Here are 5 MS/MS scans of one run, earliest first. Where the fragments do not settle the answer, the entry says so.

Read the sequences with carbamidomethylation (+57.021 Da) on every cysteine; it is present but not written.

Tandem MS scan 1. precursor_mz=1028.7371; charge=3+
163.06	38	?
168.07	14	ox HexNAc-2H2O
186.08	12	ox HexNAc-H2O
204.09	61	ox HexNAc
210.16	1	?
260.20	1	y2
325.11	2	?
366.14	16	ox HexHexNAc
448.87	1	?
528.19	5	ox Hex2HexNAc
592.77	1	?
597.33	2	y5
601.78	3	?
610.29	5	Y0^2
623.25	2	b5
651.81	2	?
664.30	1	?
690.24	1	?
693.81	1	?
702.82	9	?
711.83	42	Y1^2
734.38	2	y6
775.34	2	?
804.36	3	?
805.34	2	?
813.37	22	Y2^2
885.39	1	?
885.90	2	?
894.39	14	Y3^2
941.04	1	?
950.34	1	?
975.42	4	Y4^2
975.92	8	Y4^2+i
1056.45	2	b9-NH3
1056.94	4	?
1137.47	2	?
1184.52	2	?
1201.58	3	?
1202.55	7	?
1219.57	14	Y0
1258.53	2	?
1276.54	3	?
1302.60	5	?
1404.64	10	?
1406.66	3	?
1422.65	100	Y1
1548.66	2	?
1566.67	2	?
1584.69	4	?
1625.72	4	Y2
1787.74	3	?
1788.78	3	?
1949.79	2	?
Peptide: ENQN(HexNAc2Hex9)HSYSLK - 0.90
Mods: an N-glycan of composition HexNAc2Hex9 on N4
Error: -2.5 ppm
Share of listed intensity explained: 72%
From protein: Integrin alpha-V (ITGAV, P06756)
Position in protein: 942-951

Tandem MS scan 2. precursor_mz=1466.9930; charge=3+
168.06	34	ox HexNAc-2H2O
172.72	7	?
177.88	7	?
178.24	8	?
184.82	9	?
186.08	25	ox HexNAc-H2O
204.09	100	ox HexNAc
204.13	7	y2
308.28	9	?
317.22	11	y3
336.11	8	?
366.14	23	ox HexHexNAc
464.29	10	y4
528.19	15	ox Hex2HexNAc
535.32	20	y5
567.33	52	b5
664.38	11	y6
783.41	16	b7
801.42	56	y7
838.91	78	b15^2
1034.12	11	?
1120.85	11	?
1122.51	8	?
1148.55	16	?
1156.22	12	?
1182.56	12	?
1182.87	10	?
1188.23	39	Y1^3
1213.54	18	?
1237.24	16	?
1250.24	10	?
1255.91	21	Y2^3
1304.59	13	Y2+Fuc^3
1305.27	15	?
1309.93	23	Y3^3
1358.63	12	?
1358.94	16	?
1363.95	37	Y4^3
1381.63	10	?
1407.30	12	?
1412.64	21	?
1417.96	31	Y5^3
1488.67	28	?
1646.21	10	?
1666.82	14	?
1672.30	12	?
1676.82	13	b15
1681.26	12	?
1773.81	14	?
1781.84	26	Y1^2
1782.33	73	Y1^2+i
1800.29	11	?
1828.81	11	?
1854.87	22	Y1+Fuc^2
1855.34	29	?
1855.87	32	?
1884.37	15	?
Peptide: VVRPDSELGERPPEDN(HexNAc2Hex3Fuc1)QSFQYDHEAFLGK with an M+1 precursor - 0.90
Mods: an N-glycan of composition HexNAc2Hex3Fuc1 on N16
Share of listed intensity explained: 63%
From protein: Reticulocalbin-1 (RCN1, Q15293)
Position in protein: 38-66

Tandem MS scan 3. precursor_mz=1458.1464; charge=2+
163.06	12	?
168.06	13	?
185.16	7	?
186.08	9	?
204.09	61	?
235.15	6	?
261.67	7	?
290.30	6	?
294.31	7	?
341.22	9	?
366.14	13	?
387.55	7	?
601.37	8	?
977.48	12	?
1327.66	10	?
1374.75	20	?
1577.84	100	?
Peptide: unknown

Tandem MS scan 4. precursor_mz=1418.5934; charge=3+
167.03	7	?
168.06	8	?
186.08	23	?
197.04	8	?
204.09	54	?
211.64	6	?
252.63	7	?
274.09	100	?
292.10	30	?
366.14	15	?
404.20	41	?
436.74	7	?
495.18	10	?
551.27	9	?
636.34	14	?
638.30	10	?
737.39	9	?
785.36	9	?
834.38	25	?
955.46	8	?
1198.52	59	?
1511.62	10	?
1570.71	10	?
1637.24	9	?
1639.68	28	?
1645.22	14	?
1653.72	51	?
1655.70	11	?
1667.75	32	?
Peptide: unassigned

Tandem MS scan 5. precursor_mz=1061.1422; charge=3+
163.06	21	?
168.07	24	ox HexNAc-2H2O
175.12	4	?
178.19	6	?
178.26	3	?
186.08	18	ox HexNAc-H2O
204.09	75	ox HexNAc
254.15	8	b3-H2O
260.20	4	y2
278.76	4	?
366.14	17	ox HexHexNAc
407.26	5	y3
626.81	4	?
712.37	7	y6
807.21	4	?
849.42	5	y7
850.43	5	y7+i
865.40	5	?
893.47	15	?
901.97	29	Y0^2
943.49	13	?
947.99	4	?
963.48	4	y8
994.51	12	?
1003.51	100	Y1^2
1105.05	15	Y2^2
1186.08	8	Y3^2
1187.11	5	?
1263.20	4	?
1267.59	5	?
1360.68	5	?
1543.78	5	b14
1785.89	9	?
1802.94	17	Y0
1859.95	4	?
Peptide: LSALDNLLN(HexNAc2Hex6)HSSMFLK - 0.90
Mods: an N-glycan of composition HexNAc2Hex6 on N9
Error: -3.3 ppm
Share of listed intensity explained: 73%
From protein: Hypoxia up-regulated protein 1 (HYOU1, Q9Y4L1)
Position in protein: 822-837

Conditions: Species: Homo sapiens. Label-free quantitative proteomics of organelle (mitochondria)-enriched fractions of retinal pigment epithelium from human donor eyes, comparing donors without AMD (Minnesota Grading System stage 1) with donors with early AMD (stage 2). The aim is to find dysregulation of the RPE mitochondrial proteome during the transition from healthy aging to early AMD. RPE pellets freeze/thawed, differential centrifugation to organelle-enriched fraction; surfactant cocktail extraction, precipitation, on-pellet tryptic digestion; nano-LC (65 cm C18, 180 min) Orbitrap Fusion Lumos DDA, HCD, 240k MS1 (IonStar label-free). Experimental condition: material: retinal pigment epithelium, organelle-enriched fraction; clinical group: no AMD (Minnesota Grading System stage 1). Protease: trypsin. Data were collected on Orbitrap Fusion Lumos.